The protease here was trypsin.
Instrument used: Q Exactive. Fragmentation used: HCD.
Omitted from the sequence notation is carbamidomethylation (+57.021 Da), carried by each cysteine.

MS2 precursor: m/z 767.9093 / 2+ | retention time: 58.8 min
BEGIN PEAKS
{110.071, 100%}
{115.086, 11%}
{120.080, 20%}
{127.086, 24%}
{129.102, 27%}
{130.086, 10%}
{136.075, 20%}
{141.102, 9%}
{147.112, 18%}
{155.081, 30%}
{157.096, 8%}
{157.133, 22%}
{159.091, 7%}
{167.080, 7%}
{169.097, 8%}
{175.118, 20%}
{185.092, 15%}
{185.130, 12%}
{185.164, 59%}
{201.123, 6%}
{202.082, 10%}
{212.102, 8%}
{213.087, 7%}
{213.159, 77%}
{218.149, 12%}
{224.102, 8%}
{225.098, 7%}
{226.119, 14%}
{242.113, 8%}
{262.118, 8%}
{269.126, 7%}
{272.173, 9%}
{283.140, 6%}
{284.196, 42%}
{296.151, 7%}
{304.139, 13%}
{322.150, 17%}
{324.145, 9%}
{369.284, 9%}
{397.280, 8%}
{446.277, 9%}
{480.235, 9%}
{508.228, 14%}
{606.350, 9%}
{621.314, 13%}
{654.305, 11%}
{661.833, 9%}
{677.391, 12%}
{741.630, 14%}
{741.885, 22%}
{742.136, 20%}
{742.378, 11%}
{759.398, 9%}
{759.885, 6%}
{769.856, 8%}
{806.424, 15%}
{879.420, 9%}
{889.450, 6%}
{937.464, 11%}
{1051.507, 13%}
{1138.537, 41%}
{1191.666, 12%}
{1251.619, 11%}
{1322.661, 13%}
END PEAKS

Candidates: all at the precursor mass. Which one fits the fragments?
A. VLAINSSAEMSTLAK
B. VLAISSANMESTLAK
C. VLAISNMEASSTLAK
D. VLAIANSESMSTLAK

Which one? C, VLAISNMEASSTLAK. How many b and y ions does each candidate match? 10 for A, 10 for B, 13 for C and 9 for D.

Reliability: secure, 99%
Identified fragments: 129.10 -> y1-H2O | 130.09 -> y1-NH3 | 147.11 -> y1 | 185.16 -> a2 | 201.12 -> y2-NH3 | 213.16 -> b2 | 218.15 -> y2 | 284.20 -> b3 | 369.28 -> a4 | 397.28 -> b4 | 606.35 -> y6 | 661.83 -> y13++ | 759.40 -> precursor-NH3++ | 806.42 -> y8 | 937.46 -> y9 | 1051.51 -> y10 | 1138.54 -> y11 | 1251.62 -> y12 | 1322.66 -> y13